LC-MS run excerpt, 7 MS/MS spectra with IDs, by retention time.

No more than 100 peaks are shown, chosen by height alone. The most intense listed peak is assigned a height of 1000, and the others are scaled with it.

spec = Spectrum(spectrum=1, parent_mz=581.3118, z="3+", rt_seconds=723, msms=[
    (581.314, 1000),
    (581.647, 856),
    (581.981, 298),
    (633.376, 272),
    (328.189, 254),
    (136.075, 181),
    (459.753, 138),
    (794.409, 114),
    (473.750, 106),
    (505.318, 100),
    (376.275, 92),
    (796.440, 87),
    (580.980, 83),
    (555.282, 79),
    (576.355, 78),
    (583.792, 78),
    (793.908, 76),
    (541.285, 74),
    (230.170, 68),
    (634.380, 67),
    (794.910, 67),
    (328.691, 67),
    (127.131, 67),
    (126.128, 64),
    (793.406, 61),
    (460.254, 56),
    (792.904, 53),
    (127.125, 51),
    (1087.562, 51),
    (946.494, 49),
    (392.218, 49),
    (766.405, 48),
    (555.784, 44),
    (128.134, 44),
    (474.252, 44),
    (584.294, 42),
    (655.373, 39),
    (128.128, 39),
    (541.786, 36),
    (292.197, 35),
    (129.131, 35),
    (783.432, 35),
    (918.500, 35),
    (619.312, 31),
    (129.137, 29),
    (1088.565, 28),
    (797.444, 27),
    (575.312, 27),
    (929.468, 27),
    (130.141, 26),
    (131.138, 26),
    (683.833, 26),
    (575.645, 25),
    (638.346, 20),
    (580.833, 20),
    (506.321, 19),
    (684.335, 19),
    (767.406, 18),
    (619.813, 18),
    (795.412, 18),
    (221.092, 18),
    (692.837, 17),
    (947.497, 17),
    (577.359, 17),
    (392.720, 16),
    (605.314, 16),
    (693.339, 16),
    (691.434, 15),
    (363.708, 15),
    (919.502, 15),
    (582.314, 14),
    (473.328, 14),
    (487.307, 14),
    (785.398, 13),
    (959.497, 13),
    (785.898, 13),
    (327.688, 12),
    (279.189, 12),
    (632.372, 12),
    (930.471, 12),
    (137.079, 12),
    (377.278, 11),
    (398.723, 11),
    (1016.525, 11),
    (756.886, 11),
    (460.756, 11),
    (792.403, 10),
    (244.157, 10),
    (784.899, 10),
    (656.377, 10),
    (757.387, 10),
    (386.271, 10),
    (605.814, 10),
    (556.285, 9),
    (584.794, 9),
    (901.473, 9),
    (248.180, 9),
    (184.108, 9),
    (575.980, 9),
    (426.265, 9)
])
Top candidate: (+229.16)-RGPDAGYYGAEK(+229.16)
ID confidence: very strong
Protein's organism: Chaetomium thermophilum
Observed mass: 1740.914 Da
Matched peaks: 126.128: tag reporter; 127.125: tag reporter; 127.131: tag reporter; 128.128: tag reporter; 128.134: tag reporter; 129.131: tag reporter; 129.137: tag reporter; 130.141: tag reporter; 131.138: tag reporter; 136.075: Y immonium; 137.079: Y immonium 13C; 221.092: internal GY; 230.170: whole tag; 244.157: y2-H2O 2+; 328.189: b4 2+; 328.691: b4 2+ 13C; 363.708: b5 2+; 376.275: y1; 377.278: y1 13C; 386.271: b1; 392.218: b6 2+; 392.720: b6 2+ 13C; 398.723: y5 2+; 426.265: b2-NH3; 473.750: b7 2+; 474.252: b7 2+ 13C; 487.307: y2-H2O; 505.318: y2; 506.321: y2 13C; 555.282: b8 2+; 555.784: b8 2+ 13C; 556.285: b8 2+ 13C2; 575.312: prec-H2O 3+; 575.645: prec-H2O 3+ 13C; 575.980: prec-H2O 3+ 13C2; 576.355: y3; 577.359: y3 13C; 581.314: prec 3+; 581.647: prec 3+ 13C; 581.981: prec 3+ 13C2; 582.314: prec 3+ 13C3; 583.792: b9 2+; 584.294: b9 2+ 13C; 584.794: b9 2+ 13C2; 619.312: b10 2+; 619.813: b10 2+ 13C; 633.376: y4; 634.380: y4 13C; 638.346: b4-NH3; 655.373: b4; 656.377: b4 13C; 683.833: b11 2+; 684.335: b11 2+ 13C; 766.405: b6-NH3; 767.406: b6-NH3 13C; 783.432: b6; 796.440: y5; 797.444: y5 13C; 918.500: a7; 919.502: a7 13C; 929.468: b7-NH3; 930.471: b7-NH3 13C; 946.494: b7; 947.497: b7 13C; 959.497: y6; 1016.525: y7; 1087.562: y8; 1088.565: y8 13C

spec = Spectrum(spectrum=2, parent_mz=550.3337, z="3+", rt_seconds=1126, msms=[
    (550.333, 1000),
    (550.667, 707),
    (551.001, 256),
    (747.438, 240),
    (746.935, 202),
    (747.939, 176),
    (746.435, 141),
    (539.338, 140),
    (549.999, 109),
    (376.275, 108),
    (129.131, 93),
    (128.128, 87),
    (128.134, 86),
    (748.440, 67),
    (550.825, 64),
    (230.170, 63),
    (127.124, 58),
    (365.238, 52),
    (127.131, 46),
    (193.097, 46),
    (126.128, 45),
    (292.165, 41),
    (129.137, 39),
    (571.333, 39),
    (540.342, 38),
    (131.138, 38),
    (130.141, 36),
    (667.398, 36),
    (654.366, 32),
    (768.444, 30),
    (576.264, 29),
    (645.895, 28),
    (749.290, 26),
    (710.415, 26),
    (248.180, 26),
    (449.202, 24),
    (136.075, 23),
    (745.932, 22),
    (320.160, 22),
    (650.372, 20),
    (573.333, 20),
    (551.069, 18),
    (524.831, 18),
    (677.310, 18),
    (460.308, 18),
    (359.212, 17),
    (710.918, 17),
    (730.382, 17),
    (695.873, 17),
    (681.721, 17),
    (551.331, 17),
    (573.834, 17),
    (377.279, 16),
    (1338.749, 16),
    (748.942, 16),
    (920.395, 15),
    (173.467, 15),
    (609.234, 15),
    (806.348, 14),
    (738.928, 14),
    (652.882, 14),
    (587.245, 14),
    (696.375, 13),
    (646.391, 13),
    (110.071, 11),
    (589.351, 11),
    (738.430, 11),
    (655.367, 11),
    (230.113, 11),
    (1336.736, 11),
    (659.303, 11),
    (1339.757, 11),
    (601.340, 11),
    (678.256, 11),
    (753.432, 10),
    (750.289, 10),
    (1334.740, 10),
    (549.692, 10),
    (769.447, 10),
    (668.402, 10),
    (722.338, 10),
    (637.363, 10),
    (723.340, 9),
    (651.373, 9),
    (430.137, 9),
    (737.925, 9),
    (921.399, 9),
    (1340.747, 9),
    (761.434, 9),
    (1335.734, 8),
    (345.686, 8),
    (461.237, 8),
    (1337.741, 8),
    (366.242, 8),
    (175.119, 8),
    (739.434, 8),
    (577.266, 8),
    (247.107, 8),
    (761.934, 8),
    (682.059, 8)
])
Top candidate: (+229.16)-EIEEWK(+229.16)K(+229.16)
ID confidence: strong
Protein's organism: Chaetomium thermophilum
Observed mass: 1647.979 Da
Matched peaks: 126.128: tag reporter; 127.124: tag reporter; 127.131: tag reporter; 128.128: tag reporter; 128.134: tag reporter; 129.131: tag reporter; 129.137: tag reporter; 130.141: tag reporter; 131.138: tag reporter; 230.170: whole tag; 359.212: b1; 376.275: y1; 377.279: y1 13C; 460.308: y3 2+; 524.831: y4 2+; 550.333: prec 3+; 550.667: prec 3+ 13C; 551.001: prec 3+ 13C2; 551.331: prec 3+ 13C3; 589.351: y5 2+; 601.340: b3; 637.363: b6 2+; 645.895: y6 2+; 730.382: b4

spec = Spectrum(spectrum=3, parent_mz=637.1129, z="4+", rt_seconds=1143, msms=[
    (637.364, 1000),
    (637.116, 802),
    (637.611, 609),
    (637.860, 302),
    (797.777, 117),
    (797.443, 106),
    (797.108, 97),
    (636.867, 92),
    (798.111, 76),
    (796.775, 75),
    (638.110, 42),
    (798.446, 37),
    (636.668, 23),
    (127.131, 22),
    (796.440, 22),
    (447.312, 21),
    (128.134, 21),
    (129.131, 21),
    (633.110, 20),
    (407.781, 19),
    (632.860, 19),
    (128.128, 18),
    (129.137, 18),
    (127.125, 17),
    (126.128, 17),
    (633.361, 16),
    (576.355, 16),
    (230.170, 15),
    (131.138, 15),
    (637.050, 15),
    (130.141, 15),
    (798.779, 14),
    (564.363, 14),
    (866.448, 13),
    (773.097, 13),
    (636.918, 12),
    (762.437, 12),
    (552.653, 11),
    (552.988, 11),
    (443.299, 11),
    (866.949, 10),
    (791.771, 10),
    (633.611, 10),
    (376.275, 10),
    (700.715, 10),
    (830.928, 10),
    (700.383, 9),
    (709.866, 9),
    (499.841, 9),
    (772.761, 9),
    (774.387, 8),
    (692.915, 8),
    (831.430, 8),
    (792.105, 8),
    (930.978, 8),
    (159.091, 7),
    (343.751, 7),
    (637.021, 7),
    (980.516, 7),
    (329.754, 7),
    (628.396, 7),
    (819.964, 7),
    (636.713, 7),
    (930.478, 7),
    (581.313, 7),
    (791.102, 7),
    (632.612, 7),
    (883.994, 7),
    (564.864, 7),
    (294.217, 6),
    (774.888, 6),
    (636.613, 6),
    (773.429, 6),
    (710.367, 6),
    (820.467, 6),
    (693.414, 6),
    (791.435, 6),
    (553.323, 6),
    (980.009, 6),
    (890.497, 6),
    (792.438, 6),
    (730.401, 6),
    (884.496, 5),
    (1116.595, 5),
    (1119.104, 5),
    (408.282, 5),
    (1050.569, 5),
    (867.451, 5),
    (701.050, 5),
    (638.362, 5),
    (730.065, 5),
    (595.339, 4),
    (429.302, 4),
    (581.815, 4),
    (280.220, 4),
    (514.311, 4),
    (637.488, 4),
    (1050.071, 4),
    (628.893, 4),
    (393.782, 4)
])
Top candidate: (+229.16)-K(+229.16)VQALEQERDQWEAK(+229.16)
ID confidence: very strong
Protein's organism: Chaetomium thermophilum
Observed mass: 2544.422 Da
Matched peaks: 126.128: tag reporter; 127.125: tag reporter; 127.131: tag reporter; 128.128: tag reporter; 128.134: tag reporter; 129.131: tag reporter; 129.137: tag reporter; 130.141: tag reporter; 131.138: tag reporter; 159.091: W immonium; 230.170: whole tag; 294.217: b1 2+; 343.751: b2 2+; 376.275: y1; 407.781: b3 2+; 408.282: b3 2+ 13C; 429.302: y2-H2O; 443.299: b4 2+; 447.312: y2; 499.841: b5 2+; 514.311: b9 3+; 552.653: b10 3+; 552.988: b10 3+ 13C; 553.323: b10 3+ 13C2; 564.363: b6 2+; 564.864: b6 2+ 13C; 576.355: y3; 581.313: y7 2+; 581.815: y7 2+ 13C; 595.339: b11 3+; 628.396: b7 2+; 628.893: b7 2+ 13C; 632.612: prec-H2O 4+; 632.860: prec-NH3 4+; 633.110: prec-NH3 4+ 13C; 633.361: prec-NH3 4+ 13C2; 633.611: prec-NH3 4+ 13C3; 637.116: prec 4+; 637.364: prec 4+ 13C; 637.611: prec 4+ 13C2; 637.860: prec 4+ 13C3; 692.915: b8 2+; 693.414: b8 2+ 13C; 700.383: b13 3+; 700.715: b13 3+ 13C; 701.050: b13 3+ 13C2; 709.866: y9 2+; 710.367: y9 2+ 13C; 762.437: y4; 774.387: y10 2+; 774.888: y10 2+ 13C; 819.964: b10-NH3 2+; 820.467: b10-NH3 2+ 13C; 830.928: y11 2+; 831.430: y11 2+ 13C; 866.448: y12 2+; 866.949: y12 2+ 13C; 867.451: y12 2+ 13C2; 883.994: b11-NH3 2+; 884.496: b11-NH3 2+ 13C; 890.497: y5; 930.478: y13 2+; 930.978: y13 2+ 13C; 980.009: y14 2+; 980.516: y14 2+ 13C; 1050.071: b13 2+; 1050.569: b13 2+ 13C

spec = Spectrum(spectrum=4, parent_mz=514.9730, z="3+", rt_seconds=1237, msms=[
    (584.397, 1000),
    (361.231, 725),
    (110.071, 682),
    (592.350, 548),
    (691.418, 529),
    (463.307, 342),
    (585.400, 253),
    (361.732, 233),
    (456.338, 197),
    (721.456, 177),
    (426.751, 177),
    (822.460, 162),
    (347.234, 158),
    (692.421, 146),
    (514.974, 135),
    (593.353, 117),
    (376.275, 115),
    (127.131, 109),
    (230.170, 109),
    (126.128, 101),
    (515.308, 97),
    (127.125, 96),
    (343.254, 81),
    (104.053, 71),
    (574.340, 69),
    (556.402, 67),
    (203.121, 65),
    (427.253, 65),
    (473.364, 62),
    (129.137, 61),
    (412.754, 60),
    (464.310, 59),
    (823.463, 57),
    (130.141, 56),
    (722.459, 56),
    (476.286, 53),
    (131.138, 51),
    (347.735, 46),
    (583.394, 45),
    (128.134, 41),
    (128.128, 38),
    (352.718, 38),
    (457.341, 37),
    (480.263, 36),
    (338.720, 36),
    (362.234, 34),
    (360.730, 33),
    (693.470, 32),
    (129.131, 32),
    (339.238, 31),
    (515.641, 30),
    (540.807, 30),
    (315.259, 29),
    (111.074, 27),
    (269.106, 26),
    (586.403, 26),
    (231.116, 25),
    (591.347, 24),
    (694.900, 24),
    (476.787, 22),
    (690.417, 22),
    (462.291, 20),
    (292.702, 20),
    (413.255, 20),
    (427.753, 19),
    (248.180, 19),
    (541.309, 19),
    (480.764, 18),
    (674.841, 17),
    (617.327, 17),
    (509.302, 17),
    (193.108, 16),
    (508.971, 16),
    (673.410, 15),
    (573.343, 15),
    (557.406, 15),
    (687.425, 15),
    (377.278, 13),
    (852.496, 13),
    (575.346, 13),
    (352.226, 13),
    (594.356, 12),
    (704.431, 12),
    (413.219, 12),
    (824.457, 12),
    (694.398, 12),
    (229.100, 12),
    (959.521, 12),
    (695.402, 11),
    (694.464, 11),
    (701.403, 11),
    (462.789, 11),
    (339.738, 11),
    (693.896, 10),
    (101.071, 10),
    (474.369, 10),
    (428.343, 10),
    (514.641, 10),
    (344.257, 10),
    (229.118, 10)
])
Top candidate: (+229.16)-ILQHMVESK(+229.16)
ID confidence: very strong
Protein's organism: Chaetomium thermophilum
Observed mass: 1541.897 Da
Matched peaks: 101.071: Q immonium; 104.053: M immonium; 110.071: H immonium; 111.074: H immonium 13C; 126.128: tag reporter; 127.125: tag reporter; 127.131: tag reporter; 128.128: tag reporter; 128.134: tag reporter; 129.131: tag reporter; 129.137: tag reporter; 130.141: tag reporter; 131.138: tag reporter; 203.121: internal MV-CO; 229.118: internal VE; 230.170: whole tag; 231.116: internal MV; 269.106: internal HM; 315.259: a1; 343.254: b1; 344.257: b1 13C; 352.226: b4-H2O 2+; 352.718: b4-NH3 2+; 361.231: b4 2+; 361.732: b4 2+ 13C; 362.234: b4 2+ 13C2; 376.275: y1; 377.278: y1 13C; 426.751: b5 2+; 427.253: b5 2+ 13C; 427.753: b5 2+ 13C2; 428.343: a2; 456.338: b2; 457.341: b2 13C; 463.307: y2; 464.310: y2 13C; 476.286: b6 2+; 476.787: b6 2+ 13C; 480.263: y6 2+; 480.764: y6 2+ 13C; 508.971: prec-H2O 3+; 509.302: prec-NH3 3+; 514.974: prec 3+; 515.308: prec 3+ 13C; 515.641: prec 3+ 13C2; 540.807: b7 2+; 541.309: b7 2+ 13C; 556.402: a3; 557.406: a3 13C; 574.340: y3-H2O; 575.346: y3-H2O 13C; 584.397: b3; 585.400: b3 13C; 586.403: b3 13C2; 592.350: y3; 593.353: y3 13C; 594.356: y3 13C2; 673.410: y4-H2O; 691.418: y4; 692.421: y4 13C; 704.431: b4-NH3; 721.456: b4; 722.459: b4 13C; 822.460: y5; 823.463: y5 13C; 852.496: b5; 959.521: y6

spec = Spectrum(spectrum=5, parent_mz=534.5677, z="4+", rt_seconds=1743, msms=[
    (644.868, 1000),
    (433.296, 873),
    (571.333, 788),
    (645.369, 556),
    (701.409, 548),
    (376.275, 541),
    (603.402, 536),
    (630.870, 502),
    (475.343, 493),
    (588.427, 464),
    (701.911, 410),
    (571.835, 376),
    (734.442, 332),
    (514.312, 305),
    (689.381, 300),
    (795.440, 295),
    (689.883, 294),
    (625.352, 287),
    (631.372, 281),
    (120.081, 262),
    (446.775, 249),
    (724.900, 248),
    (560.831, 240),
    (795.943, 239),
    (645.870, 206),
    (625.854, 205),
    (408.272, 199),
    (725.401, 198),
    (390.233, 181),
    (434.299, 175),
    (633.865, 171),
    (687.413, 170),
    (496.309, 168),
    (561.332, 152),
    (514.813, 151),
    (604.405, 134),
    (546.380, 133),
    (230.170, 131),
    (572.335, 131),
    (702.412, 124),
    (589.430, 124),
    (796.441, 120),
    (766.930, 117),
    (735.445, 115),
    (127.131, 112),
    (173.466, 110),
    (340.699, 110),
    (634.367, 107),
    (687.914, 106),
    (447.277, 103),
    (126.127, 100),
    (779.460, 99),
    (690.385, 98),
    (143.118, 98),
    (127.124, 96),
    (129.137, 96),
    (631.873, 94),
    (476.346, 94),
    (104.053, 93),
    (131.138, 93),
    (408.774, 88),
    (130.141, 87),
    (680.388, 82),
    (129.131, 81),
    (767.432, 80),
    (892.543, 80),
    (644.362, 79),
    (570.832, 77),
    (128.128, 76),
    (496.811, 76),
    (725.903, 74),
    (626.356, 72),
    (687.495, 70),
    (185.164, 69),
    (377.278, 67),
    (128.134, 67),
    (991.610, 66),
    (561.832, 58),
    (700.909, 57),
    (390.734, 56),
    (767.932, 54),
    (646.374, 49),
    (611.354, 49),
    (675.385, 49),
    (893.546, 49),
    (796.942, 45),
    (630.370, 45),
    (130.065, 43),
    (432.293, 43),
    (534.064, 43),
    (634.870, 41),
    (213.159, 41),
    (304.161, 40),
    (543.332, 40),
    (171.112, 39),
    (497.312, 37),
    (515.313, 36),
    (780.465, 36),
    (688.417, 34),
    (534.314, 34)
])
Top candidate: (+229.16)-DIK(+229.16)PDNFLMGIGK(+229.16)
ID confidence: very strong
Protein's organism: Chaetomium thermophilum
Observed mass: 2134.242 Da
Matched peaks: 104.053: M immonium; 120.081: F immonium; 126.127: tag reporter; 127.124: tag reporter; 127.131: tag reporter; 128.128: tag reporter; 128.134: tag reporter; 129.131: tag reporter; 129.137: tag reporter; 130.141: tag reporter; 131.138: tag reporter; 143.118: internal GI-CO; 171.112: internal GI; 230.170: whole tag; 376.275: y1; 377.278: y1 13C; 408.272: b3 2+; 408.774: b3 2+ 13C; 433.296: y2; 434.299: y2 13C; 514.312: b5 2+; 514.813: b5 2+ 13C; 515.313: b5 2+ 13C2; 546.380: y3; 571.333: b6 2+; 571.835: b6 2+ 13C; 572.335: b6 2+ 13C2; 603.402: y4; 604.405: y4 13C; 644.868: b7 2+; 645.369: b7 2+ 13C; 645.870: b7 2+ 13C2; 646.374: b7 2+ 13C3; 701.409: b8 2+; 701.911: b8 2+ 13C; 702.412: b8 2+ 13C2; 734.442: y5; 735.445: y5 13C; 766.930: b9 2+; 767.432: b9 2+ 13C; 767.932: b9 2+ 13C2; 795.440: b10 2+; 795.943: b10 2+ 13C; 796.441: b10 2+ 13C2; 796.942: b10 2+ 13C3
Probably mixed in: (+229.16)-ALEHVLVEEQAVLVK(+229.16) (4+, m/z 534.57): 475.343: y2; 543.332: b3; 588.427: y3; 680.388: b4; 687.495: y4; 779.460: b5; 892.543: b6; 991.610: b7

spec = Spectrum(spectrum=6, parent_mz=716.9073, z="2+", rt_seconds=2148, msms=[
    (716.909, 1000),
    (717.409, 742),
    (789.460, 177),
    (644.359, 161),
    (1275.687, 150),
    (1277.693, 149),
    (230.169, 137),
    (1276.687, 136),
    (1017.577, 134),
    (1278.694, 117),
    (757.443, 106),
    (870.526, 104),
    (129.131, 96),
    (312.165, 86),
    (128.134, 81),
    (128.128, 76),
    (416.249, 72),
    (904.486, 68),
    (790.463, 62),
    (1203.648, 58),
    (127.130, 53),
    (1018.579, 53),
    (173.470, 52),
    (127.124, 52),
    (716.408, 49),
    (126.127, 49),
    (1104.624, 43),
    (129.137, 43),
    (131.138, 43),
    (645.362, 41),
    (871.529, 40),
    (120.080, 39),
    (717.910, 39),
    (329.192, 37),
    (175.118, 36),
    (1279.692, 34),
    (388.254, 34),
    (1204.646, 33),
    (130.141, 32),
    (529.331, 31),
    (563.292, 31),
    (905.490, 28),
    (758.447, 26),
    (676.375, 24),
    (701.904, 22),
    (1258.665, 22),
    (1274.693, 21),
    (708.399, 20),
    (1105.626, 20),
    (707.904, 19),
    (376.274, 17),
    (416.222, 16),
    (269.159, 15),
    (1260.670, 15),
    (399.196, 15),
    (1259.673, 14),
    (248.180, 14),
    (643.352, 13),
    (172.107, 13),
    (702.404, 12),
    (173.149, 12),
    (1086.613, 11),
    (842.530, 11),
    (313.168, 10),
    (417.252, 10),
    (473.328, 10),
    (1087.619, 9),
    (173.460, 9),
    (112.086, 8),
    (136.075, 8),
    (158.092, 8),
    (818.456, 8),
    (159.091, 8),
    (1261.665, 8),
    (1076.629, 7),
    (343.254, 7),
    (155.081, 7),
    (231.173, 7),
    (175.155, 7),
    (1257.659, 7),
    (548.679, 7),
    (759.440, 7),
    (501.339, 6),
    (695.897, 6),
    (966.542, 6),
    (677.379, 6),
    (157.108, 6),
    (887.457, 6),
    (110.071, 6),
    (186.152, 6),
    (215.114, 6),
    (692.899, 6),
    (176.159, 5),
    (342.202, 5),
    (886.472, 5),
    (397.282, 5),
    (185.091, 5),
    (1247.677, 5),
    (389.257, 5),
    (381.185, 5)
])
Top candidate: (+229.16)-WLDLIFSPGR
ID confidence: very strong
Protein's organism: Chaetomium thermophilum
Observed mass: 1431.800 Da
Matched peaks: 112.086: R-NH3 immonium; 120.080: F immonium; 126.127: tag reporter; 127.124: tag reporter; 127.130: tag reporter; 128.128: tag reporter; 128.134: tag reporter; 129.131: tag reporter; 129.137: tag reporter; 130.141: tag reporter; 131.138: tag reporter; 155.081: internal PG; 157.108: y1-H2O; 158.092: y1-NH3; 159.091: W immonium; 175.118: y1; 185.091: internal SP; 215.114: y2-NH3; 230.169: whole tag; 231.173: whole tag 13C; 312.165: y3-NH3; 313.168: y3-NH3 13C; 329.192: y3; 342.202: internal LDL; 388.254: a1; 389.257: a1 13C; 399.196: y4-NH3; 416.222: y4; 416.249: b1; 417.252: b1 13C; 501.339: a2; 529.331: b2; 563.292: y5; 644.359: b3; 645.362: b3 13C; 676.375: y6; 677.379: y6 13C; 707.904: prec-H2O 2+; 708.399: prec-NH3 2+; 716.909: prec 2+; 717.409: prec 2+ 13C; 717.910: prec 2+ 13C2; 757.443: b4; 758.447: b4 13C; 789.460: y7; 790.463: y7 13C; 842.530: a5; 870.526: b5; 871.529: b5 13C; 886.472: y8-H2O; 887.457: y8-NH3; 904.486: y8; 905.490: y8 13C; 1076.629: a7; 1086.613: b7-H2O; 1087.619: b7-H2O 13C; 1104.624: b7; 1105.626: b7 13C

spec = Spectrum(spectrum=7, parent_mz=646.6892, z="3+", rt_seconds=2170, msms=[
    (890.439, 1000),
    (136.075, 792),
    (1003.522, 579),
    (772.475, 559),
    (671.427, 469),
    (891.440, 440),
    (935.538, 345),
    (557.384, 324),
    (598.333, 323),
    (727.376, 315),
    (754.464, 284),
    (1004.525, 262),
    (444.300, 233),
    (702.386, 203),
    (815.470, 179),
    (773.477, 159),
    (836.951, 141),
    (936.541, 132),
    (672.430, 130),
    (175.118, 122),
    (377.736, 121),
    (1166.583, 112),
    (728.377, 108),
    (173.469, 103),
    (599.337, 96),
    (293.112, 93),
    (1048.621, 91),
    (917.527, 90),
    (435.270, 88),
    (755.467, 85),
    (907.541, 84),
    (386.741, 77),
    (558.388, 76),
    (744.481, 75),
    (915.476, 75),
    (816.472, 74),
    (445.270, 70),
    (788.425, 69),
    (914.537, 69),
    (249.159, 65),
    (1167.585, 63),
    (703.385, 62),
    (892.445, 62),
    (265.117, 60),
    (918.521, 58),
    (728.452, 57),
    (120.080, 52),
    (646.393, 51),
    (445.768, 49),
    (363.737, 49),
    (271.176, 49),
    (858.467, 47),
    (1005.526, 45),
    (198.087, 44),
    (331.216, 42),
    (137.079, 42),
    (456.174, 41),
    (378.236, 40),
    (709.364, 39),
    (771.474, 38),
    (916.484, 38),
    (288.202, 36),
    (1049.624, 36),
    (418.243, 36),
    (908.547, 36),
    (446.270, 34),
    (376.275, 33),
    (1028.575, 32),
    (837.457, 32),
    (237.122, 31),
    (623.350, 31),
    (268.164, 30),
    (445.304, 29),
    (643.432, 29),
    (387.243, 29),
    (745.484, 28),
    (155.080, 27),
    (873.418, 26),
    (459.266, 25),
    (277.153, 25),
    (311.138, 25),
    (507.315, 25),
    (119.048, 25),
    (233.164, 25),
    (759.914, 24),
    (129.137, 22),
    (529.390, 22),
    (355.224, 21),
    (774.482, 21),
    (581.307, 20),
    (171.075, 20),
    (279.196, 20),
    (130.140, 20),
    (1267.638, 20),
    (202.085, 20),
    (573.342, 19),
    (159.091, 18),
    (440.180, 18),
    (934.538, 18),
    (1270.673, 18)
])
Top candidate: (+229.16)-TLLNTYIYEYFIR
ID confidence: very strong
Protein's organism: Chaetomium thermophilum
Observed mass: 1937.046 Da
Matched peaks: 120.080: F immonium; 129.137: tag reporter; 130.140: tag reporter; 136.075: Y immonium; 137.079: Y immonium 13C; 175.118: y1; 237.122: internal TY-CO; 249.159: internal YI-CO; 265.117: internal TY; 271.176: y2-NH3; 277.153: internal YI; 288.202: y2; 293.112: internal YE; 311.138: internal YF; 331.216: b1; 418.243: y3-NH3; 435.270: y3; 440.180: internal EYF; 444.300: b2; 445.304: b2 13C; 456.174: internal YEY; 529.390: a3; 557.384: b3; 558.388: b3 13C; 581.307: y4-NH3; 598.333: y4; 599.337: y4 13C; 643.432: a4; 671.427: b4; 672.430: b4 13C; 709.364: y5-H2O; 727.376: y5; 728.377: y5 13C; 744.481: a5; 745.484: a5 13C; 754.464: b5-H2O; 755.467: b5-H2O 13C; 772.475: b5; 773.477: b5 13C; 774.482: b5 13C2; 873.418: y6-NH3; 890.439: y6; 891.440: y6 13C; 892.445: y6 13C2; 907.541: a6; 908.547: a6 13C; 917.527: b6-H2O; 935.538: b6; 936.541: b6 13C; 1003.522: y7; 1004.525: y7 13C; 1005.526: y7 13C2; 1048.621: b7; 1049.624: b7 13C; 1166.583: y8; 1167.585: y8 13C; 1267.638: y9

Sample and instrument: Sample source (organism): Thermochaetoides thermophila. Conditions of this sample: strain: CGMCC 3.17990; material: mycelium; medium: CCM medium; time: 3 days growth; temperature: 30, 50 and 55 °C mixed in one TMT set; fraction: 16. Peptides were produced with trypsin as the protease. Instrument: Q Exactive Plus (fragmentation by HCD).